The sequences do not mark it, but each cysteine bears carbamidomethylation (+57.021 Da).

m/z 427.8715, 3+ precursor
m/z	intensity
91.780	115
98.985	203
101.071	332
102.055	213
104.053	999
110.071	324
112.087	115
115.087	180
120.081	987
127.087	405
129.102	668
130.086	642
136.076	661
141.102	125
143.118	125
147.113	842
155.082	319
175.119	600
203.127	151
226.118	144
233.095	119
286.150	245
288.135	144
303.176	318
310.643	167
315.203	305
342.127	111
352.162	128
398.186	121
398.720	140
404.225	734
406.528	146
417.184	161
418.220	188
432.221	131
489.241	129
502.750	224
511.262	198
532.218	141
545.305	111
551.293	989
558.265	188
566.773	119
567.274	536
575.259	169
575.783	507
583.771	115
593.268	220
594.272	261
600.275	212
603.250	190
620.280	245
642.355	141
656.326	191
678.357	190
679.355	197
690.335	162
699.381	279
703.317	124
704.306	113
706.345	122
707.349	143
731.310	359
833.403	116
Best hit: MERDAQFTQR
How sure: almost certain
Modifications: none
Monoisotopic mass: 1280.5932 Da
Share of listed intensity explained: 47%
Cleavages seen: 8 of 9
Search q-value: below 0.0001
Measured neutral mass: 1280.593 Da
Stretches of unproven order: R3-D4
Interpreted peaks: 101.07 imm. Q | 102.06 imm. E | 104.05 imm. M | 112.09 imm. R-NH3 | 120.08 imm. F | 175.12 y1+ | 233.10 a2+ | 286.15 y2-NH3+ | 303.18 y2+ | 404.23 y3+ | 502.75 y8-NH3++ | 511.26 y8++ | 532.22 b4+ | 551.29 y4+ | 566.77 y9-H2O++ | 567.27 y9-NH3++ | 575.26 a5+ | 575.78 y9++ | 603.25 b5+ | 679.36 y5+ | 703.32 a6+ | 731.31 b6+

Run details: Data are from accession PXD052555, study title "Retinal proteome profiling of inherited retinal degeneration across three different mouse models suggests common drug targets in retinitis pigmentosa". Organism: Mus musculus. The sample: material: retina; genotype: Pde6b rd10 homozygous; health: retinitis pigmentosa model; time: postnatal day 38; setting: dark rearing to postnatal day 28, then cyclic light rearing for 9 days; sex: male. Digestion of the proteins employed trypsin. Fragmentation by HCD; spectra measured on Q Exactive.